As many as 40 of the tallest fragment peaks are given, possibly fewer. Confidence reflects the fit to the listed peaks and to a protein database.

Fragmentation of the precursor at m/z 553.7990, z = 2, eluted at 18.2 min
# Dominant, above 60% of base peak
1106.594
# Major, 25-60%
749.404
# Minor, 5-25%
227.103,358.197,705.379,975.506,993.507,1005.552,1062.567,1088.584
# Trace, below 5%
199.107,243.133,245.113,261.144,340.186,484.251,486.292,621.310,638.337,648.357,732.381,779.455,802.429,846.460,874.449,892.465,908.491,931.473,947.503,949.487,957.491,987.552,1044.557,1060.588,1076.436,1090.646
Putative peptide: TPERHKPEL - secure
Mods: none
Chemical formula: C48H79N15O15
Theoretical neutral mass: 1105.5880 Da
Explained intensity: 70%
Protein match: HAUS augmin-like complex subunit 6 (HAUS6, Q7Z4H7)
Position in protein: 858-866
Peaks accounted for:
- precursor, 1106.594
- b6, 749.404
- y3, 358.197
- b8, 975.506
- y8, 1005.552
- b7, 846.460
- y7, 908.491
- b5, 621.310
- b4, 484.251
- b2, 199.107
- int. PERHK, 648.357
- y4, 486.292
- y6, 779.455
- b8-H2O, 957.491
- b6-NH3, 732.381
- a8, 947.503
- y2-H2O, 243.133
- y3-H2O, 340.186
- y2, 261.144

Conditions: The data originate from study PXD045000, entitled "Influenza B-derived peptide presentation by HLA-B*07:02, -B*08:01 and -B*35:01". The analysed material came from Homo sapiens. Sample conditions: strain: C1R.B*07:02; material: B-lymphoblastoid cells; genotype: transfected with HLA-B*07:02; treatment: uninfected; extract: HLA class I peptides immunopurified with W6/32 antibody; fraction: pool 8. No enzymatic digestion preceded the measurement of these peptides. What were the spectra measured on? Q Exactive.